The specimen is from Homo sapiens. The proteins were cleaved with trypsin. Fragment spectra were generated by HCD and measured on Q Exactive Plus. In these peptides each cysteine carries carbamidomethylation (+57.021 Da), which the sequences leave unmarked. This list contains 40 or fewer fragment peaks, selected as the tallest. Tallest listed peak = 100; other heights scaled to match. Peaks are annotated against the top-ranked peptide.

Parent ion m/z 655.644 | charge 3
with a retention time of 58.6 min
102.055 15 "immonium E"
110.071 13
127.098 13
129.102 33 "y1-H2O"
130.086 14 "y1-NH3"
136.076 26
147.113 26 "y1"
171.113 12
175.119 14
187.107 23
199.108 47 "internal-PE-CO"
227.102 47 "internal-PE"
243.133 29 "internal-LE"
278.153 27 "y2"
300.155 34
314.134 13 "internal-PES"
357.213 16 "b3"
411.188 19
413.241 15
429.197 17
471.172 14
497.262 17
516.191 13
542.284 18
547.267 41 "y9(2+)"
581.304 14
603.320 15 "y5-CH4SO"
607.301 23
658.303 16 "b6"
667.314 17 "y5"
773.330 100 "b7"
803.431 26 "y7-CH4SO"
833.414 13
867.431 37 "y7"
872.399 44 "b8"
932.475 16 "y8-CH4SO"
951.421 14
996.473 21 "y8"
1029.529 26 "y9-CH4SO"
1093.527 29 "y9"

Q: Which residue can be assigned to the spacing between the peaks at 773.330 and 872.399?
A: Gap: 99.069 | Match: valine (V) | Residue mass: 99.068

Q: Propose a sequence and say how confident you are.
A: {"KEVEGDDVPESIM(+15.99)LEMK": 0.98}

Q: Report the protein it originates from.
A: Heterogeneous nuclear ribonucleoprotein U-like protein 2 (HNRNPUL2, Q1KMD3), residues 577 to 593.